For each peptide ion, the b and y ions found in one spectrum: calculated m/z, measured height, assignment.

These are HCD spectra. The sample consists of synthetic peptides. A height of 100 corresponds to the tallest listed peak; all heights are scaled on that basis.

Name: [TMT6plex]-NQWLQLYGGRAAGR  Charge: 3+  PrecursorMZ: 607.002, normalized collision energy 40
175.119 100 y1
232.140 11 y2
294.172 5 y6++
303.178 11 y3
322.683 5 y7++
344.213 39 b1
374.215 27 y4
404.215 11 y8++
460.757 8 y9++
472.272 100 b2
524.786 6 y10++
581.328 9 y11++
644.359 11 y7
658.351 80 b3
674.368 21 y12++
723.396 4 b10++
738.397 21 y13++
771.435 48 b4
794.433 6 b12++
807.422 16 y8
822.944 10 b13++
899.494 40 b5
920.506 9 y9
1012.578 10 b6
1048.565 10 y10
1161.649 9 y11

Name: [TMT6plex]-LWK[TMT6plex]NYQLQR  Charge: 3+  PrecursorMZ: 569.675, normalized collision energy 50
175.119 100 y1
303.178 13 y2
343.254 67 b1
416.262 10 y3
443.799 36 b3++
500.821 44 b4++
529.334 26 b2
582.352 7 b5++
589.846 1 y7++
646.382 2 b6++
682.885 1 y8++
707.383 11 y5
821.426 15 y6
1000.634 1 b4

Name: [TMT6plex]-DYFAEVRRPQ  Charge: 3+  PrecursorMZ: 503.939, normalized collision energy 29
147.076 6 y1
244.129 7 y2
328.204 100 y5++
345.197 10 b1
400.230 4 y3
508.260 21 b2
555.793 2 b7++
583.309 16 y9++
633.843 4 b8++
655.329 17 b3
726.366 13 b4
855.409 26 b5

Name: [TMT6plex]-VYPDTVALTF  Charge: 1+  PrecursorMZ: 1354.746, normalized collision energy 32
267.134 2 y2
329.239 62 b1
492.302 100 b2
589.355 3 b3
704.382 79 b4
805.429 52 b5
863.451 4 y8
904.498 53 b6
975.535 71 b7
1026.514 4 y9
1088.619 35 b8
1189.667 13 b9

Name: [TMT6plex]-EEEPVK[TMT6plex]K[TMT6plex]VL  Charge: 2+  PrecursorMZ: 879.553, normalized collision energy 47
231.170 21 y2
359.213 100 b1
488.255 93 b2
571.407 17 y6++
588.428 26 y3
617.298 85 b3
714.351 47 b4
813.419 24 b5
945.686 11 y4
1141.807 10 y6
1170.677 10 b6

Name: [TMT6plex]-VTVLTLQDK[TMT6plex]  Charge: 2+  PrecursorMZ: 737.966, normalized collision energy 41
329.239 72 b1
376.276 100 y1
430.286 96 b2
491.303 26 y2
529.355 68 b3
619.361 28 y3
642.439 47 b4
732.445 22 y4
743.486 31 b5
833.493 23 y5
856.570 7 b6
946.577 17 y6
984.629 4 b7
1045.646 6 y7
1099.656 6 b8
1146.693 10 y8

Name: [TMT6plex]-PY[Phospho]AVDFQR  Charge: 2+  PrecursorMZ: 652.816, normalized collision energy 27
175.119 29 y1
303.178 4 y2
450.246 100 y3
565.273 7 y4
641.290 7 b3
740.358 12 b4
855.385 92 b5
1002.453 8 b6
1130.512 12 b7

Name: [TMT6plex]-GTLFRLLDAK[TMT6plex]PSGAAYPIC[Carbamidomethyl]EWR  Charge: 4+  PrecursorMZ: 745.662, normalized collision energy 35
175.119 39 y1
361.198 70 y2
402.750 26 b5++
430.708 26 y6++
501.323 13 b3
512.239 4 y7++
515.834 4 b7++
525.333 17 b10+++
573.348 100 b8++
586.694 9 b12+++
605.701 9 b13+++
608.866 4 b9++
629.380 30 b14+++
648.392 9 b4
650.271 22 y4
653.059 65 b15+++
707.414 91 b16+++
739.765 22 b17+++
763.356 13 y5
777.459 22 b18+++
830.803 9 b19+++
860.408 87 y6
873.817 30 b20+++
882.459 4 y13++
917.977 57 y14++
935.844 13 b21+++
943.567 13 b14++
975.491 17 y15++
979.085 30 b15++
1023.472 17 y7
1032.033 13 y16++
1060.617 30 b16++
1088.575 13 y17++
1094.509 13 y8
1145.688 9 b8
1222.567 9 y10
1406.652 22 y12

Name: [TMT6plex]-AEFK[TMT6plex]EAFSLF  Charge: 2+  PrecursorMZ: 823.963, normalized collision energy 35
166.086 4 y1
279.170 5 y2
301.207 17 b1
430.250 23 b2
532.313 57 b5++
567.832 65 b6++
577.318 8 b3
641.366 68 b7++
684.882 100 b8++
741.424 27 b9++
934.576 2 b4
1063.619 4 b5
1070.608 4 y7
1134.656 3 b6
1217.677 4 y8
1281.724 2 b7
1346.719 3 y9
1368.756 1 b8

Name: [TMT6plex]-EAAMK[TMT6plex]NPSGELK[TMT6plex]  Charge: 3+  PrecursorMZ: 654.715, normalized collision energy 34
359.213 32 b1
376.276 47 y1
430.250 23 b2
489.360 22 y2
495.296 37 b5++
501.287 23 b3
552.318 100 b6++
600.844 6 b7++
618.402 13 y3
632.328 16 b4
644.360 23 b8++
665.908 13 y8++
672.871 11 b9++
675.424 42 y4
731.429 17 y9++
737.392 40 b10++
762.456 17 y5
766.947 15 y10++
793.934 19 b11++
802.466 33 y11++
859.509 62 y6
973.552 16 y7
1103.628 5 b6

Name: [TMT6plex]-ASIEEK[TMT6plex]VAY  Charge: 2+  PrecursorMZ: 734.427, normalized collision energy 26
301.207 20 b1
388.239 12 b2
501.323 10 b3
558.837 31 b6++
608.371 71 b7++
630.366 15 b4
643.890 100 b8++
709.445 15 y4
759.409 15 b5
838.487 17 y5
967.530 14 y6
1080.614 9 y7
1167.646 25 y8

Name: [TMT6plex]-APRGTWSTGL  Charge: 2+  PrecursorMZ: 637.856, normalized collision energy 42
132.102 45 y1
189.123 70 y2
290.171 18 y3
301.207 100 b1
356.719 13 b5++
449.758 11 b6++
493.274 23 b7++
543.798 10 b8++
554.361 4 b3
563.282 9 y5
572.309 18 b9++
611.383 3 b4
712.430 6 b5
877.453 2 y8
898.510 4 b6
974.505 22 y9
985.542 3 b7
1143.611 2 b9

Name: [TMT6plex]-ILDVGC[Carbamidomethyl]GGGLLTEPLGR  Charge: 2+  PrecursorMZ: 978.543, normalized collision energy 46
175.119 37 y1
232.140 13 y2
343.254 64 b1
345.224 3 y3
442.277 71 y4
456.338 24 b2
571.365 100 b3
670.434 14 b4
672.367 4 y6
727.455 12 b5
785.452 3 y7
887.486 4 b6
898.536 1 y8
944.507 2 b7
955.557 2 y9
1001.529 6 b8
1012.579 2 y10
1058.550 17 b9
1069.600 3 y11
1171.634 3 b10
1229.631 1 y12
1286.652 3 y13
1385.721 7 y14
1500.748 1 y15

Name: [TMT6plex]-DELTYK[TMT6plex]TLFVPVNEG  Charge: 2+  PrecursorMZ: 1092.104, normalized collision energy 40
319.125 13 y3
345.197 34 b1
474.240 46 b2
515.246 11 y5
587.324 28 b3
655.374 100 b7++
688.371 32 b4
711.916 98 b8++
785.450 70 b9++
834.984 13 b10++
851.435 16 b5
1208.693 14 b6
1309.740 9 b7
1422.824 9 b8
1569.893 3 b9